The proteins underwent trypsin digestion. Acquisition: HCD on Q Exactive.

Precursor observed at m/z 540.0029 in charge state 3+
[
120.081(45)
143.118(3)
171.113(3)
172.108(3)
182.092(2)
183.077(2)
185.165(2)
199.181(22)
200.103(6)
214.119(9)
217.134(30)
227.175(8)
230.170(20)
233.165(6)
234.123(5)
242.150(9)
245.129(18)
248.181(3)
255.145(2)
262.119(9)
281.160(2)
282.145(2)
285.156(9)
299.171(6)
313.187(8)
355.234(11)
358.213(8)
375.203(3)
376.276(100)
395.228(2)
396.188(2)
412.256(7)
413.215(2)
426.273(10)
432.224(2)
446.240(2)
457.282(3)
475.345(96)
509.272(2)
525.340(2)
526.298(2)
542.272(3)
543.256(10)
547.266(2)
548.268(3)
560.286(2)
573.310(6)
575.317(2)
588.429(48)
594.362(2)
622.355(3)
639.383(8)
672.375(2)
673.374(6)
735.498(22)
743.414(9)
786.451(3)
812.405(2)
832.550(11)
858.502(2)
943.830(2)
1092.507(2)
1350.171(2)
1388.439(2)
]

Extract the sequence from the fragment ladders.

With a charge of 3+, the precursor at m/z 540.0029 amounts to 1616.987 Da as a neutral molecule.

y ladder, starting at 19.018 for water plus a proton, read from the C-terminus:
y1 376.276: +357.258 = K(+229.16)
y2 475.345: +99.069 = V
y3 588.429: +113.084 = L/I
y4 735.498: +147.069 = F
y5 832.550: +97.052 = P
Remaining mass between the last y ion and MH+: 785.44 = residues not identified by this step

For the b series, read from the N-terminus and start from a proton (1.007):
b2 227.175: +226.168 = tentatively L/I + L/I
b3 355.234: +128.059 = Q
b4 426.273: +71.039 = A
b5 525.340: +99.067 = V
b6 639.383: +114.043 = N
b7 786.451: +147.068 = F

These steps get as far as {226.168}QAVNFPFLVK[+229.1629], leaving the gaps open. Any L could be I.

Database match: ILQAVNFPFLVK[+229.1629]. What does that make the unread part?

The gap of 226.168 is IL, calculated 226.168.
Calculated mass 1616.986 Da; observed 1616.987 Da.

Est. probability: 0.99
Marked peaks:
immonium F: 120.081
int. AV-CO: 143.118
int. AV: 171.113
int. QA-CO: 172.108
a2: 199.181
int. QA: 200.103
int. VN: 214.119
int. FP-CO: 217.134
b2: 227.175
whole tag: 230.170
int. NF-CO: 234.123
int. LQ: 242.150
int. FP: 245.129
int. NF: 262.119
int. AVN: 285.156
int. QAV: 299.171
int. LQA: 313.187
b3: 355.234
int. PFL: 358.213
y1: 376.276
int. LQAV: 412.256
int. QAVN: 413.215
b4: 426.273
int. AVNF: 432.224
int. PFLV: 457.282
y2: 475.345
b5: 525.340
y3: 588.429
b6-NH3: 622.355
b6: 639.383
y4: 735.498
b7: 786.451
y5: 832.550